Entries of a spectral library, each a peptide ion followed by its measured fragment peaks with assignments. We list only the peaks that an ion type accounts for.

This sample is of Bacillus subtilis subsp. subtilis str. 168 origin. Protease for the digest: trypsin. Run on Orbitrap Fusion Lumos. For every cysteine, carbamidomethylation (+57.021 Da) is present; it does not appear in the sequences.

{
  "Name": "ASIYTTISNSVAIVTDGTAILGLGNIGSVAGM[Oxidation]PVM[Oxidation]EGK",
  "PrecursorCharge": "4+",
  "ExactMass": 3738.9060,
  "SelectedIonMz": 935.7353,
  "mzs": [204.13,254.15,272.16,435.22,480.21,518.26,536.27,612.33,619.31,676.33,732.39,739.85,740.35,750.40,796.39,816.39,823.37,824.91,837.43,880.39,881.45,887.43,937.99,951.43,973.51,1050.50,1119.57,1120.57,1130.55,1137.53,1160.58,1161.08,1190.61,1194.55,1208.62,1303.69,1321.70,1420.77,1478.70,1648.81],
  "intensities": [12,31,10,14,25,11,8,11,14,100,35,22,26,27,13,26,12,81,9,83,37,17,25,68,16,14,9,10,11,15,15,24,9,61,27,11,17,9,11,10],
  "label": ["y2+","b3-H2O+","b3+","b4+","y4+","b5-H2O+","b5+","y6-CH4SO+","b6-H2O+","y6+","b7-H2O+","y15++","y15++ 13C","b7+","y16++","y17-NH3++","y7+","y17++","b8+","y8+","y18++","y9-CH4SO+","y19++","y9+","y20++","y10+","b11-H2O+","b11-H2O+ 13C","y12-CH4SO+","y11+","y24++","y24++ 13C","b12-H2O+","y12+","b12+","b13-H2O+","b13+","b14+","y15+","y17+"]
}
Certainty: 99%